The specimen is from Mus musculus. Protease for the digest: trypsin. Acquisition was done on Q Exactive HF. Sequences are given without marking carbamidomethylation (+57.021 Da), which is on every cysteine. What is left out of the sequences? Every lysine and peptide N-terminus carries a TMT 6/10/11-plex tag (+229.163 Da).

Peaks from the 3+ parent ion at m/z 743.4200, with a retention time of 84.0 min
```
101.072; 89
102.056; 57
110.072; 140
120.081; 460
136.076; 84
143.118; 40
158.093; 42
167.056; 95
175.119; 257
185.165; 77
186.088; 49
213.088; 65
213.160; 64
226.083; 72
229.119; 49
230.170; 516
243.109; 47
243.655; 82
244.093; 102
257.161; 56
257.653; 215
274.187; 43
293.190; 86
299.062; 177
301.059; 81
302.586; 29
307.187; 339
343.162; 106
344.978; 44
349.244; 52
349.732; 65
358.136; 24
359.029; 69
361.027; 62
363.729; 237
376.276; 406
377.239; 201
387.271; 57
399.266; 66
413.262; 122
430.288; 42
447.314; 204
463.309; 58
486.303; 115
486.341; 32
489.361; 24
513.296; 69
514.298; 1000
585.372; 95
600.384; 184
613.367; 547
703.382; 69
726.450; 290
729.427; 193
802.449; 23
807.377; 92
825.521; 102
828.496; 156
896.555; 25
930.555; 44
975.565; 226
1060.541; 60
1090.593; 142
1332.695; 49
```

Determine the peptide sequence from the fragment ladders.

Charge 3+ and m/z 743.4200 put the neutral mass of the precursor at 2227.238 Da.

y ions in order from the C-terminus, measured from water plus a proton (19.018):
y1 175.119: +156.101 = R
y2 274.187: +99.068 = V
y3 387.271: +113.084 = L/I
y4 486.341: +99.070 = V
y5 600.384: +114.043 = N
y6 729.427: +129.043 = E
y7 828.496: +99.069 = V
y8 975.565: +147.069 = F
y9 1090.593: +115.028 = D
y11 1332.695: +242.102 = tentatively N + Q, order unknown
Last y ion to whole peptide (MH+): 895.55 = unidentified residues

b series, read from the N-terminus, beginning at a proton (1.007):
b1 377.239: +376.232 = F with the terminal +229.16
b2 514.298: +137.059 = H
b3 613.367: +99.069 = V
b4 726.450: +113.083 = L/I
b5 825.521: +99.071 = V
b6 896.555: +71.034 = A

That gives FHVLVA[gap 242.102]DFVENVLVR; these steps do not settle the rest. Mass does not tell L from I, so L stands for either.

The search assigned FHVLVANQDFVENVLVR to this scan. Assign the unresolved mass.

242.102: NQ, 242.102 by calculation
The peptide's calculated mass is 2227.232 Da.

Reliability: 99%
Ions assigned: 175.119 y1, 274.187 y2, 387.271 y3, 486.341 y4, 600.384 y5, 729.427 y6, 828.496 y7, 975.565 y8, 1090.593 y9, 1332.695 y11, 377.239 b1, 514.298 b2, 257.653 b2 2+, 613.367 b3, 307.187 b3 2+, 726.450 b4, 363.729 b4 2+, 825.521 b5, 413.262 b5 2+, 896.555 b6, 158.093 y1-NH3, 257.161 y2-NH3, 349.244 a1, 486.303 a2, 585.372 a3, 185.165 internal VL-CO, 186.088 internal AN, 213.160 internal VL, 229.119 internal VE, 243.109 internal NQ, 244.093 internal QD, 343.162 internal VEN, 358.136 internal NQD, 101.072 Imm-Q, 102.056 Imm-E, 110.072 Imm-H, 120.081 Imm-F, 230.170 tag ion